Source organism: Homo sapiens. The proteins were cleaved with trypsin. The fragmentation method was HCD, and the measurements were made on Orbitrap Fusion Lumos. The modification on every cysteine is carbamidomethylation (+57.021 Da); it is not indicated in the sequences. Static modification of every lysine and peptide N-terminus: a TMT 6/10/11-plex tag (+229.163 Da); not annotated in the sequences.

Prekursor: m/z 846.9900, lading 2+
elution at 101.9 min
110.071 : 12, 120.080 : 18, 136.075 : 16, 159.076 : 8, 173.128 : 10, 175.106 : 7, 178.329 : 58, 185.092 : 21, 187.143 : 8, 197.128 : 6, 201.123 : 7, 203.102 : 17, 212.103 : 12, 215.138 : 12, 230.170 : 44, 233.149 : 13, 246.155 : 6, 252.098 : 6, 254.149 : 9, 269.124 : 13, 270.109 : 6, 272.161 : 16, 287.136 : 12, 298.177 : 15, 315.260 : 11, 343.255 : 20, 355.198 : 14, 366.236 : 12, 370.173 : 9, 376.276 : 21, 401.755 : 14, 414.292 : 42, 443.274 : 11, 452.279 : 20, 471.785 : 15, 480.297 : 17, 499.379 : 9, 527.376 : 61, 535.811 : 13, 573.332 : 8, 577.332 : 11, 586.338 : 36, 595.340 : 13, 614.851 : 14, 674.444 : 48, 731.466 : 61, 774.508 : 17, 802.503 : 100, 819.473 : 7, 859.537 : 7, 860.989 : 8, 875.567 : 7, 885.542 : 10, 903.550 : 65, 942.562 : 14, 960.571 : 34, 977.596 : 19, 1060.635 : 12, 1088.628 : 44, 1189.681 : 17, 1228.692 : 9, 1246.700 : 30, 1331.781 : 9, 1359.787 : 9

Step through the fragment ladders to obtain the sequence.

A neutral mass of 1691.965 Da follows from the precursor at m/z 846.9900 with charge 2+.

In the b series, reading runs from the N-terminus and begins at a proton (1.007):
b1 343.255: +342.248 = L/I with the terminal +229.16
b2 414.292: +71.037 = A
b3 527.376: +113.084 = L/I
b4 674.444: +147.068 = F
b5 731.466: +57.022 = G
b6 802.503: +71.037 = A
b7 903.550: +101.047 = T
b8 960.571: +57.021 = G
b9 1088.628: +128.057 = Q
b10 1189.681: +101.053 = T
b11 1246.700: +57.019 = G
b12 1359.787: +113.087 = L/I
The gap from the last b ion to the whole peptide (MH+, less water) is 315.18, which corresponds to a gap, not read here

Reading, N- to C-terminus: LALFGATGQTGL[315.18] (unresolved stretches are given as masses). I and L are not distinguished.

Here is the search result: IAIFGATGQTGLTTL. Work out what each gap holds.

315.18 = TTL (calculated 315.179)
The whole peptide comes to 1691.966 Da, against 1691.965 measured.

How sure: 0.99
Explained peaks:
120.08	imm(F)
159.08	int TG
175.11	int TT-CO
185.09	int TT-H2O
203.10	int TT
215.14	y2-H2O
230.17	whole tag
233.15	y2
254.15	int TGL-H2O
269.12	int TGQ-H2O
272.16	int TGL
287.14	int TGQ
315.26	a1
343.26	b1
414.29	b2
499.38	a3
527.38	b3
674.44	b4
731.47	b5
774.51	a6
802.50	b6
885.54	b7-H2O
903.55	b7
942.56	b8-H2O
960.57	b8
1060.64	a9
1088.63	b9
1189.68	b10
1228.69	b11-H2O
1246.70	b11
1331.78	a12
1359.79	b12